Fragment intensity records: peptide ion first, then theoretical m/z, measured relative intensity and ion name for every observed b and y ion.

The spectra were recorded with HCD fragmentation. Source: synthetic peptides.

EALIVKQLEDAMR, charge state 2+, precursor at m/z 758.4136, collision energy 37
(175.119,100%) "y1"; (201.087,80%) "b2"; (314.171,89%) "b3"; (377.197,59%) "y3";
(427.255,15%) "b4"; (492.223,14%) "y4"; (495.755,11%) "y8++"; (621.266,12%) "y5";
(734.350,26%) "y6"; (862.409,50%) "y7"; (990.504,88%) "y8"; (1089.572,92%) "y9";
(1202.656,27%) "y10"

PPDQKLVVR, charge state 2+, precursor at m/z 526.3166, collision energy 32
(175.119,28%) "y1"; (195.113,3%) "b2"; (274.187,4%) "y2"; (310.140,8%) "b3";
(371.750,5%) "y6++"; (373.256,6%) "y3"; (429.264,11%) "y7++"; (438.198,2%) "b4";
(477.790,100%) "y8++"; (486.340,16%) "y4"; (566.293,3%) "b5"; (614.435,12%) "y5";
(679.377,2%) "b6"; (742.493,20%) "y6"; (778.446,3%) "b7"; (857.520,20%) "y7";
(877.514,4%) "b8"; (954.573,42%) "y8"

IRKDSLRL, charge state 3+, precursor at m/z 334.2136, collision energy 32
(132.102,6%) "y1"; (199.647,2%) "b3++"; (257.161,43%) "b4++"; (270.192,30%) "b2";
(288.203,78%) "y2"; (300.677,4%) "b5++"; (357.219,18%) "b6++"; (366.224,3%) "y6++";
(398.287,28%) "b3"; (401.287,48%) "y3"; (435.269,16%) "b7++"; (444.275,74%) "y7++";
(488.319,100%) "y4"; (513.314,13%) "b4"; (600.346,11%) "b5"; (603.346,32%) "y5";
(731.441,11%) "y6"

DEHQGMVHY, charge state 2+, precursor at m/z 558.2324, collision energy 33
(182.081,11%) "y1"; (245.077,4%) "b2"; (319.140,100%) "y2"; (382.136,48%) "b3";
(399.166,16%) "b7++"; (418.208,12%) "y3"; (436.198,54%) "y7++"; (467.695,17%) "b8++";
(500.719,9%) "y8++"; (510.194,23%) "b4"; (567.216,27%) "b5"; (606.270,35%) "y5";
(698.256,65%) "b6"; (734.329,14%) "y6"; (797.325,67%) "b7"; (871.388,10%) "y7";
(934.384,2%) "b8"

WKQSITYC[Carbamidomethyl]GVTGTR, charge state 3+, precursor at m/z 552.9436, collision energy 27
(175.119,5%) "y1"; (217.622,2%) "y4++"; (267.156,2%) "y5++"; (276.167,1%) "y2";
(315.182,6%) "b2"; (333.188,20%) "y3"; (372.706,4%) "b6++"; (375.682,18%) "y7++";
(434.236,68%) "y4"; (443.240,3%) "b3"; (454.237,3%) "b7++"; (457.213,9%) "y8++";
(507.737,4%) "y9++"; (530.272,4%) "b4"; (533.304,22%) "y5"; (562.763,2%) "b9++";
(590.326,100%) "y6"; (643.356,8%) "b5"; (662.821,3%) "b11++"; (691.332,2%) "b12++";
(735.872,6%) "y13++"; (744.404,11%) "b6"; (750.356,61%) "y7"; (907.467,7%) "b7";
(913.420,17%) "y8"; (1014.467,6%) "y9"; (1067.498,2%) "b8"; (1124.519,4%) "b9";
(1223.588,1%) "b10"